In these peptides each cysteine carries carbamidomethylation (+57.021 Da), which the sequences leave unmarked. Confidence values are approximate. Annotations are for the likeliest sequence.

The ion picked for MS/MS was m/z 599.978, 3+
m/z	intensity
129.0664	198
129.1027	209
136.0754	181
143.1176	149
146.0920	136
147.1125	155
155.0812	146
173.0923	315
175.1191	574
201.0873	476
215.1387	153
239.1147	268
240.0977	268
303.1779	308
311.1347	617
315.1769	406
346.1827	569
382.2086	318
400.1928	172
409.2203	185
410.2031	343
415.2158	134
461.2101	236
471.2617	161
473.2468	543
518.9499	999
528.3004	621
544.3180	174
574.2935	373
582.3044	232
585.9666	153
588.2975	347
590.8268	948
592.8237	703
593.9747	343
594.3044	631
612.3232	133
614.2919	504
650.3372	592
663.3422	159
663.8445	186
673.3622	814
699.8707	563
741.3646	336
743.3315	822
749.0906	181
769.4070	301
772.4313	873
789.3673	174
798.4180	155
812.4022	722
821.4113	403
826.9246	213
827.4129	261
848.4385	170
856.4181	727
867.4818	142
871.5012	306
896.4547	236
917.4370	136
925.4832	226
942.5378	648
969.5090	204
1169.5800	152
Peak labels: 175.1191 is y1 +R, 473.2468 is y4 +PNS, 315.1769 is y5(2+) +R, 415.2158 is y7(2+) +AE, 528.3004 is y9(2+) +LL, 592.8237 is y10(2+) +E, 650.3372 is y11(2+) +D, 699.8707 is y12(2+) +V, 518.9499 is y13(3+) +R, 129.0664 is b2 +GA, 400.1928 is b4 +DR, 614.2919 is b6 +VD, 743.3315 is b7 +E, 856.4181 is b8 +L, 969.5090 is b9 +L, 1169.5800 is b11 +AE, 663.3422 is b12(2+) +R, 812.4022 is b15(2+) +PNS, 612.3232 is y5-NH3, 741.3646 is y6-NH3, 925.4832 is y8-NH3, 769.4070 is y13-NH3(2+), 826.9246 is y14-NH3(2+), 593.9747 is parent-H2O(3+), 594.3044 is parent-NH3(3+), 173.0923 is internal AE-CO, 201.0873 is internal AE, 663.8445 is b12(2+)+i
Peptide candidates:
#1 GADRVDELLAERPNSR, confident
Modified residues: none
Matched intensity: 52%
Cleavages seen: 11 of 15
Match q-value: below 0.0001
Protein match: Glycosyltransferase 2-like domain-containing protein (FRAAL6262, Q0RCE0)
Residues: 47-62
Organism: Frankia alni
Residues the ladder does not order: G1-A2, A10-E11, P13-S15

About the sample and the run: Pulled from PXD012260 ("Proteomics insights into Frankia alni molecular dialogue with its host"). Sampled organism(s): Frankia alni ACN14a. Sample details: strain: ACN14a. For digestion, trypsin was used. Instrument | Q Exactive.